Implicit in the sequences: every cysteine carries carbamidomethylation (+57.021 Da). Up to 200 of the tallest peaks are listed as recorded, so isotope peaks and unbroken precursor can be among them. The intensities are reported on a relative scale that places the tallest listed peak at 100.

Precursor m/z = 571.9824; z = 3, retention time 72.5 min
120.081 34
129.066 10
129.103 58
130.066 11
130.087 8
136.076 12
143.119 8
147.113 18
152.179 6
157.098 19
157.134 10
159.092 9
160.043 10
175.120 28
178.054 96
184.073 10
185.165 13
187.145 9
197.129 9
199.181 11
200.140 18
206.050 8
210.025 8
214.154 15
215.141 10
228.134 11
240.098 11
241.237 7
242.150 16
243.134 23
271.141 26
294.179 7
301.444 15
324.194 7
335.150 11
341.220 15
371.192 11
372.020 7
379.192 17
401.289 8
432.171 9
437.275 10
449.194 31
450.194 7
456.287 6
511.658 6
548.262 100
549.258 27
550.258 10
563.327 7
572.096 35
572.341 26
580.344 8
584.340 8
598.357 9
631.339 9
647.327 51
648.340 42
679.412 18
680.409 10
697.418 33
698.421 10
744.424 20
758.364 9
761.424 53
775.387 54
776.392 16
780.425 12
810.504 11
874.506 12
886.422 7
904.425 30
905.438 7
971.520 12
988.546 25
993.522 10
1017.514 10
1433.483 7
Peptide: QIVLSGVLEQVVNCR 99%
Monoisotopic mass: 1712.9243 Da; Mass error: +0.6 ppm; Matched intensity: 37%; Source protein: Vacuolar protein sorting-associated protein 35 (vps35, Q6ZM34); Observed mass: 1712.925 Da; Residues whose order the peaks leave open: Q1-I2, L4-G6
Interpreted peaks: 175.12 y1, 214.15 a2, 242.15 b2, 324.19 b3-NH3, 335.15 y2, 341.22 b3, 371.19 internal-LEQ, 432.17 y3-NH3, 437.28 b4-NH3, 449.19 y3, 450.19 y3 M+1, 548.26 y4, 580.34 b6-H2O, 598.36 b6, 647.33 y5, 679.41 b7-H2O, 697.42 b7, 698.42 b7 M+1, 758.36 y6-NH3, 775.39 y6, 776.39 y6 M+1, 810.50 b8, 886.42 y7-H2O, 904.43 y7, 1017.51 y8

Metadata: Species: Danio rerio. The proteins had been digested by trypsin. The spectra come from Q Exactive HF, and fragmentation was by HCD.